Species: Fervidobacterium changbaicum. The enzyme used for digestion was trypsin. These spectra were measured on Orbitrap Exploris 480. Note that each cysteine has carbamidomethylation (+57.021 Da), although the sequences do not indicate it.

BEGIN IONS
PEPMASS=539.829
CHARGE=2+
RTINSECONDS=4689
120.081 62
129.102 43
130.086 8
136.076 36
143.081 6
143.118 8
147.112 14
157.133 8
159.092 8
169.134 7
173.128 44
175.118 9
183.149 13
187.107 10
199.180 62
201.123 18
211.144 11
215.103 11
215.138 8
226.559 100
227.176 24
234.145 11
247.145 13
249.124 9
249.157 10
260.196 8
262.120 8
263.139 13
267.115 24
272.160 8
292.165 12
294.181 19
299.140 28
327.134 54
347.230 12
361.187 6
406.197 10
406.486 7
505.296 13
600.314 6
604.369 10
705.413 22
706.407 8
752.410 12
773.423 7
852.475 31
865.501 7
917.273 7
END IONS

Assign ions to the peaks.
y1 147.112; y2 234.145; y3 347.230; y5 505.296; y6 604.369; y7 705.413; y8 852.475; b2 227.176; y1-H2O 129.102; y1-NH3 130.086; a2 199.180; internal-SAL 272.160; F immonium 120.081

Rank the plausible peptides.
LLFTVSALSK (0.99)

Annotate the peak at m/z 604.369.
It is y6 at m/z 604.369: the last 6 residues (VSALSK), charge 1+.

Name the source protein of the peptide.
Radical SAM protein (CBS1_00705, A0ABX5QPT7), residues 33 to 42.

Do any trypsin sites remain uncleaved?
Zero.

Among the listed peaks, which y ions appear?
y1, y2, y3, y5, y6, y7 and y8.